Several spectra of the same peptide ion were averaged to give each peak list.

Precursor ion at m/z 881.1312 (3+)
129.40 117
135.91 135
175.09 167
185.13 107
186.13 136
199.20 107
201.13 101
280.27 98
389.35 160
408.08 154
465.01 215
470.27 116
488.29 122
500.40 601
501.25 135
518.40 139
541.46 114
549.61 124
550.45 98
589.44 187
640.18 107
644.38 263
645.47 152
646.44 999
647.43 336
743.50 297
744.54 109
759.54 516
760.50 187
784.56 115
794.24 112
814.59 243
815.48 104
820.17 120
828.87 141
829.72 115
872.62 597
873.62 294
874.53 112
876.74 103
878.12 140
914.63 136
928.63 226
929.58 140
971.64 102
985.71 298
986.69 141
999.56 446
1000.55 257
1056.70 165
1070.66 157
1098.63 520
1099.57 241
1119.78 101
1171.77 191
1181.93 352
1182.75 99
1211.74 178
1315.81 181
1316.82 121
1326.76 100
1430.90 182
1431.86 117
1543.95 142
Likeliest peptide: RAEATDVANAVLDGSDAILLGAETLR
ID confidence: 0.99
Modifications: none | Elemental formula: C111H189N33O41 | Theoretical neutral mass: 2640.3719 Da | Intensity explained: 77%
Peak labels: y1 at 175.09; y3 at 389.35; b8(2+) at 408.08; b9(2+) at 465.01; b10(2+) or y4-H2O at 500.40; y4 at 518.40; y5 at 589.44; b6 at 644.38; y6 at 646.44; y6 M+1 at 647.43; b7 at 743.50; b7 M+1 at 744.54; y7 at 759.54; y7 M+1 at 760.50; b16-H2O(2+) at 784.56; b8 at 814.59; b8 M+1 at 815.48; b17-H2O(2+) at 820.17; b17(2+) at 828.87; y8 at 872.62; y8 M+1 at 873.62; b18-H2O(2+) at 876.74; y18(2+) at 914.63; b9 at 928.63; b9 M+1 at 929.58; y9 at 985.71; y9 M+1 at 986.69; b10 at 999.56; b10 M+1 at 1000.55; y10 at 1056.70; a11 at 1070.66; b11 at 1098.63; b11 M+1 at 1099.57; y11 at 1171.77; b12 at 1211.74; y13 at 1315.81; y13 M+1 at 1316.82; b13 at 1326.76; y14 at 1430.90; y14 M+1 at 1431.86; y15 at 1543.95

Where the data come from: Sample species: Zea mays. Fragmentation was done with HCD. Expect fragment mass errors of up to 0.5 m/z.